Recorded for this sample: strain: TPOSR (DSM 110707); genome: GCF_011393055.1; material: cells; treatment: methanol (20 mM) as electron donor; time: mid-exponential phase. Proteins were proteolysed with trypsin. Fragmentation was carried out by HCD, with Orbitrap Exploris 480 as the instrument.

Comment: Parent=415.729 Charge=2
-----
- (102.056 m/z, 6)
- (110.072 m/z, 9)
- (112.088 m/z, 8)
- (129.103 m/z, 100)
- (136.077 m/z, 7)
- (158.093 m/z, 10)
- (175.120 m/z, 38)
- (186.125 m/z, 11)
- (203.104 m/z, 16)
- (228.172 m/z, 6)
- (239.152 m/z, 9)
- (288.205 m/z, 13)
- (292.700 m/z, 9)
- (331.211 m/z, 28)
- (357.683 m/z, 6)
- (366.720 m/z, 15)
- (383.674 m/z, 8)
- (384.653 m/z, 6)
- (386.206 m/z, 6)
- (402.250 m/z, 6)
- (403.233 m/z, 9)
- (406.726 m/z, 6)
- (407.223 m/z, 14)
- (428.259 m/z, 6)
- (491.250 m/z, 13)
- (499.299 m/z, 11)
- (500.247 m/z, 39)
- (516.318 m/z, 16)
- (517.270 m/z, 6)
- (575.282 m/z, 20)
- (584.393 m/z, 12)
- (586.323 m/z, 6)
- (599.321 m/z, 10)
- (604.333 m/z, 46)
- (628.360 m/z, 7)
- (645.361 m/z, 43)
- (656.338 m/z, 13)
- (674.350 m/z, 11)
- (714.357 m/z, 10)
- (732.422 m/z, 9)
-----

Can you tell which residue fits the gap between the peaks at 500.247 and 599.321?
The match is valine (V): gap 99.074, residue mass 99.068.

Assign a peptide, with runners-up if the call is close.
* VREDVGR, 0.95

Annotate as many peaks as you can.
- imm. E, 102.056
- imm. R-NH3, 112.088
- y1-NH3, 158.093
- y1, 175.120
- b2-NH3, 239.152
- y3, 331.211
- y6-NH3²⁺, 357.683
- prec-H2O²⁺, 406.726
- b4, 500.247
- y5, 575.282
- b5, 599.321
- b6, 656.338
- y6-NH3, 714.357

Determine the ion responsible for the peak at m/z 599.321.
m/z: 599.321 | Ion: b5 | Description: the first 5 residues (VREDV), charge 1+

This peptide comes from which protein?
NADPH-dependent glutamate synthase beta chain (SAMN02745219_00284, A0A1M6B2G6, Desulfofundulus thermosubterraneus), residues 150 to 156.

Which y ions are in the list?
y1, y3 and y5.

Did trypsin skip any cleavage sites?
1, on the C-terminal side of R2.